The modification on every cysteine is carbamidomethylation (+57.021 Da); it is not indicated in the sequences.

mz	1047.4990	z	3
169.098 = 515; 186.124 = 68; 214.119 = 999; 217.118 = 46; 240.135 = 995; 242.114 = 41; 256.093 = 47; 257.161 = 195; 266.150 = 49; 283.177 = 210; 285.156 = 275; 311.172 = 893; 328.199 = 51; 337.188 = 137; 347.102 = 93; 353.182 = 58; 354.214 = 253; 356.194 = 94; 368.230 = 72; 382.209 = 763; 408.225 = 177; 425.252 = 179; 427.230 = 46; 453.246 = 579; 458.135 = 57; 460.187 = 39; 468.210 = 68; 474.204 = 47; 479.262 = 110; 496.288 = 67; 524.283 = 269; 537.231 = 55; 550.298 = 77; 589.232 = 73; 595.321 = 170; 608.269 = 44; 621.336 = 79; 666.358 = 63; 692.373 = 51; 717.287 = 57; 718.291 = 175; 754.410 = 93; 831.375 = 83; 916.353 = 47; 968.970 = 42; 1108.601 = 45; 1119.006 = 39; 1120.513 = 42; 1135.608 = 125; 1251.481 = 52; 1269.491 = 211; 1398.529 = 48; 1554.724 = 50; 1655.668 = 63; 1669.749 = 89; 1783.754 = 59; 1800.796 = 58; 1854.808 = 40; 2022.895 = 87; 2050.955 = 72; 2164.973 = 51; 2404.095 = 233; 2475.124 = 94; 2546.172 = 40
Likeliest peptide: AAAAPAAAAAPAAAAPAAKKEEPKEESDDDMGF
Confidence in the match: high, 90%
Alternatives: nothing close
PTMs: none
Molecular formula: C134H210N36O49S
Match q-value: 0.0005
Protein match: Large ribosomal subunit protein uL10 (rplp-0, Q93572)
Position in protein: 276-308
Fragment matches: y11+ at 1269.491; y12+ at 1398.529; y14+ at 1655.668; y16+ at 1854.808; y18+ at 2022.895; y20+ at 2164.973; y23+ at 2404.095; y24+ at 2475.124; y25+ at 2546.172; b3+ at 214.119; b4+ at 285.156; b5+ at 382.209; b6+ at 453.246; b7+ at 524.283; b8+ at 595.321; b9+ at 666.358; y11-H2O+ at 1251.481; a3+ at 186.124; a4+ at 257.161; a5+ at 354.214; a6+ at 425.252; a7+ at 496.288; AP internal at 169.098; AAP internal at 240.135; AAAP internal at 311.172; PAAK internal at 368.230; PAAAAP internal at 479.262

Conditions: Species of origin: Caenorhabditis elegans. The sample: strain: syp-4::ha(ie29); gfp::cosa-1(meIs8); genotype: HA-tagged SYP-4, GFP-tagged COSA-1; material: meiotic nuclei from germline; time: young adult (48 hours after L1); medium: peptone-enriched nematode growth medium with E. coli OP50; treatment: bait: anti-HA antibody (SYP-4::HA); extract: anti-HA immunoprecipitation, in-gel digestion. The protein sample was treated with chymotrypsin for digestion.